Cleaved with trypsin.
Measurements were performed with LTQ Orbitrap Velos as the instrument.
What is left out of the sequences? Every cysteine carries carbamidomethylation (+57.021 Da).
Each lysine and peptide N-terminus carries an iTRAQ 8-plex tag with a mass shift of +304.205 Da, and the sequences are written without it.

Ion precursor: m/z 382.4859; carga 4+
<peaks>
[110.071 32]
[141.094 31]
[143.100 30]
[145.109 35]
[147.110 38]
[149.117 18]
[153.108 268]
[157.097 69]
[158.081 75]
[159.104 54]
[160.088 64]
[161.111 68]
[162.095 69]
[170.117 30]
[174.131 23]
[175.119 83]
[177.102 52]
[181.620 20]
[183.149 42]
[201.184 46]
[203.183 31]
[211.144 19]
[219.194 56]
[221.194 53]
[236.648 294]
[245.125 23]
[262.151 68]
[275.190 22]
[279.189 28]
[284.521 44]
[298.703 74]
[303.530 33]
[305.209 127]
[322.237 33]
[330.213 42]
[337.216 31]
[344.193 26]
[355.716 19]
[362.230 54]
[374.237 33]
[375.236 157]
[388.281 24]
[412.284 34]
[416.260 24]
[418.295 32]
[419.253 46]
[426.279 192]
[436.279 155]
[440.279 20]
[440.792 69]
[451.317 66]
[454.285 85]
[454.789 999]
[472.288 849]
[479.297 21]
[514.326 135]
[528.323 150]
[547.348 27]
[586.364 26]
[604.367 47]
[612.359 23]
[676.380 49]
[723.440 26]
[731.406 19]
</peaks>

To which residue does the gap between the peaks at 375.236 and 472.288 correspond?
The interval measures 97.052 and matches proline (P), residue mass 97.053.

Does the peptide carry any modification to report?
No.

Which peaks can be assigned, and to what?
175.119: y1 +R
262.151: y2 +S
375.236: y3 +L
472.288: y4 +P
236.648: y4++
676.380: y6 +GF
362.230: b1 +G
419.253: b2 +G
426.279: b3++ +K
454.789: b4++ +G
528.323: b5++ +F
245.125: y2-NH3
454.285: y4-H2O
183.149: int(PL-CO)
211.144: int(PL)
547.348: int(GKG)

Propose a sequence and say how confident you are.
1. GGKGFPLSR - 99%

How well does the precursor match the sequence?
The calculated m/z is 382.4870, so the error is -3.0 ppm.

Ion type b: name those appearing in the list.
b1, b2, b3, b4 and b5.

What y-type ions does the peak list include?
y1, y2, y3, y4 and y6.